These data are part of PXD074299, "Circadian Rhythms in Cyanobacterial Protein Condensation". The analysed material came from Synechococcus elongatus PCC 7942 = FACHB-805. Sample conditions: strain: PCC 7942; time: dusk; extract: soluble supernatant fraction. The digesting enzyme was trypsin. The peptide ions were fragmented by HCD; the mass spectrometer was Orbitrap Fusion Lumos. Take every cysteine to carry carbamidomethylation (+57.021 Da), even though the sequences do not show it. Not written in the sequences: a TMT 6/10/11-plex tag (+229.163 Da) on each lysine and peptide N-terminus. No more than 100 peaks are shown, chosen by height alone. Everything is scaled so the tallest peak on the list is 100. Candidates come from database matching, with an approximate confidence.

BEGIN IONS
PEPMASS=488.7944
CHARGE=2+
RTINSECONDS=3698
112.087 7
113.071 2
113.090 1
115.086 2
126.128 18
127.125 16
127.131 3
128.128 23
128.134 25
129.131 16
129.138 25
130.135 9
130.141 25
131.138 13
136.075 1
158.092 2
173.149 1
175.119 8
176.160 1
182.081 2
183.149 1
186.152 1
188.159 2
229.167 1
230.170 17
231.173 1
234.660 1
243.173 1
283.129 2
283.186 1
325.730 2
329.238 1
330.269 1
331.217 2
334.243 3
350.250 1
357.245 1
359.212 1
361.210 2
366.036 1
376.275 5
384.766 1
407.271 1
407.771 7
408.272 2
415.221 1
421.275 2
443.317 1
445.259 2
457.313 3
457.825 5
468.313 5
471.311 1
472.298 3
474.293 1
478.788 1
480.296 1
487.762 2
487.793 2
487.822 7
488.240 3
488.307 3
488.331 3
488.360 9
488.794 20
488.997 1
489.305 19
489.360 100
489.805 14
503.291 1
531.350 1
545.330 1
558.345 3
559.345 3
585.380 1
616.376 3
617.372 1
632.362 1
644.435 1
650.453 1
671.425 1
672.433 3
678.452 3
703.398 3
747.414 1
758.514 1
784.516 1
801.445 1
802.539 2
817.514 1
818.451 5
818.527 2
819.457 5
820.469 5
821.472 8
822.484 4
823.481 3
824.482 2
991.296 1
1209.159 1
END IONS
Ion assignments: 175.119 y1, 503.291 y5, 361.210 b1, 474.293 b2, 545.330 b3, 616.376 b4, 703.398 b5, 158.092 y1-NH3, 488.794 parent^2+, 112.087 immonium R-NH3, 230.170 cleaved tag, 126.128 tag reporter, 127.125 tag reporter, 127.131 tag reporter, 128.128 tag reporter, 128.134 tag reporter, 129.131 tag reporter, 129.138 tag reporter, 130.135 tag reporter, 130.141 tag reporter, 131.138 tag reporter, 113.090 immonium R-NH3 iso1, 231.173 cleaved tag iso1, 617.372 b4 iso1
Matches:
- MLAASVR, probability 90%
Modifications: only the fixed ones
Molecular formula: C39[13C]4H78N11[15N]O11S
Calculated mass: 975.5738 Da
Error: +0.4 ppm
Intensity explained: 45%
Bond coverage: 6 of 6
Precursor neutral mass: 975.574 Da